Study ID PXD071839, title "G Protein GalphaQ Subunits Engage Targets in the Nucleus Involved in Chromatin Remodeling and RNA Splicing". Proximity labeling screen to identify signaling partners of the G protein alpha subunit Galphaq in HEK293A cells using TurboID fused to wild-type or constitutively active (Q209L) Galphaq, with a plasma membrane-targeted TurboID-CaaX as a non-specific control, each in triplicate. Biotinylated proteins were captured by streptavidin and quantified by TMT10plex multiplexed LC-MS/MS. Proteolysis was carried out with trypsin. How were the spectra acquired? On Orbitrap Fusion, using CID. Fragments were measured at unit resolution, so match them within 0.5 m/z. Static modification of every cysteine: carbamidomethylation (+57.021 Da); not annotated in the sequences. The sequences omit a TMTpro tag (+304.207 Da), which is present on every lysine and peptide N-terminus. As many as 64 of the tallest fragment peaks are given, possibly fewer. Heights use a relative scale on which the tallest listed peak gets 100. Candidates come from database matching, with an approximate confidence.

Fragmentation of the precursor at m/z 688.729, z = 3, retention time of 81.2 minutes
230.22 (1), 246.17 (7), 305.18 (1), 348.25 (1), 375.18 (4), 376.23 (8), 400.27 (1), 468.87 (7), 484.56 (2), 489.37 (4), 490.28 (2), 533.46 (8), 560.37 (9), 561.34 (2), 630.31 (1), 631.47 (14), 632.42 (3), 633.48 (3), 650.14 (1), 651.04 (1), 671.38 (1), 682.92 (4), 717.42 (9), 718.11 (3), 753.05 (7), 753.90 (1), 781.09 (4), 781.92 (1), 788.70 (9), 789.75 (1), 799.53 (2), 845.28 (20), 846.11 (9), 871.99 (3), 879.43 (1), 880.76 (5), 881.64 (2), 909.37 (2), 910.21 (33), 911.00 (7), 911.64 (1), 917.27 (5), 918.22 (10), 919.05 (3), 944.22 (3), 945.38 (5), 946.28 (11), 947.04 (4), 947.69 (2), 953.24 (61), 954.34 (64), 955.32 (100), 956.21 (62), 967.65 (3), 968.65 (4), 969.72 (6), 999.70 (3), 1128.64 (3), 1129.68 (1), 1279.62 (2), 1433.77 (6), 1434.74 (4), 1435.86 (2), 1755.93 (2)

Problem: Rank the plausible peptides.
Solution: ALAAPAAEEKEEAR
Estimated confidence: secure

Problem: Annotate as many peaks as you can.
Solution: 246.17 = y2; 375.18 = y3; 376.23 = b1; 468.87 = y5^2; 489.37 = b2; 490.28 = b2+i; 533.46 = y6^2; 560.37 = b3; 561.34 = b3+i; 631.47 = b4; 632.42 = b4+i; 633.48 = y8^2; 682.92 = precursor-H2O^3; 717.42 = y10^2; 753.05 = y11^2; 781.09 = b10^2; 788.70 = y12^2; 799.53 = b6; 845.28 = y13^2 or b11^2; 910.21 = b12^2; 999.70 = b8; 1128.64 = b9; 1129.68 = b9+i; 1433.77 = y10; 1434.74 = y10+i